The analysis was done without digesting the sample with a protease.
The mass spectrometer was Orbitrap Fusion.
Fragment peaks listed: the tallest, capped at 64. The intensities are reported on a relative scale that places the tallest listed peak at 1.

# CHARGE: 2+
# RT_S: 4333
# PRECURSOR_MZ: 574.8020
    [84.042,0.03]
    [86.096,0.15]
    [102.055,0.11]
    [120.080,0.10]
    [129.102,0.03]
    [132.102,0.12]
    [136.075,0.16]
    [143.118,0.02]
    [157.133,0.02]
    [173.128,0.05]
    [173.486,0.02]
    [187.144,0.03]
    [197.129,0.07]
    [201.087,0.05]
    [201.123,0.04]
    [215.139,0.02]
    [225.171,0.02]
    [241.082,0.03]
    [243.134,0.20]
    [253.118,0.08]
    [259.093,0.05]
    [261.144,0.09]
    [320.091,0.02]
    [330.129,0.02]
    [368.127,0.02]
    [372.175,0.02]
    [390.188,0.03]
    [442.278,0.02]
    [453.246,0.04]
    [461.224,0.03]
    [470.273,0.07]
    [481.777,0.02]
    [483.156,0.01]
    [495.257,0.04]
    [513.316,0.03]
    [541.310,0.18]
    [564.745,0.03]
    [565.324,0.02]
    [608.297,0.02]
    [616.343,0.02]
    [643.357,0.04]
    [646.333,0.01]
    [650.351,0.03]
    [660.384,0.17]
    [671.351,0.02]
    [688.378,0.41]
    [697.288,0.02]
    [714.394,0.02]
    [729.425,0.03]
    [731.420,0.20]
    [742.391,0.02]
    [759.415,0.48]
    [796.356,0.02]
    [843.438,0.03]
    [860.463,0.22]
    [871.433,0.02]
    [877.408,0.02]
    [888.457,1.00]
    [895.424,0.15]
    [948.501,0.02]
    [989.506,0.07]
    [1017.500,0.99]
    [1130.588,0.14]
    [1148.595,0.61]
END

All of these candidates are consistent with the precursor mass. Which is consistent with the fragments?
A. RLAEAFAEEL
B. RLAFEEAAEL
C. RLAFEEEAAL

A. How many b and y ions does each candidate match? 11 for A, 4 for B and 2 for C.

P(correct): 0.99
Peak assignments: 86.096 [imm. L/I] | 102.055 [imm. E] | 120.080 [imm. F] | 132.102 [y1+] | 201.087 [int(AE)] | 241.082 [int(EE-H2O)] | 243.134 [y2-H2O+] | 259.093 [int(EE)] | 261.144 [y2+] | 330.129 [int(AEE)] | 372.175 [y3-H2O+] | 390.188 [y3+] | 442.278 [a4+] | 453.246 [b4-NH3+] | 461.224 [y4+] | 470.273 [b4+] | 513.316 [a5+] | 541.310 [b5+] | 608.297 [y5+] | 660.384 [a6+] | 671.351 [b6-NH3+] | 688.378 [b6+] | 731.420 [a7+] | 742.391 [b7-NH3+] | 759.415 [b7+] | 860.463 [a8+] | 871.433 [b8-NH3+] | 888.457 [b8+] | 989.506 [a9+] | 1017.500 [b9+] | 1148.595 [precursor+]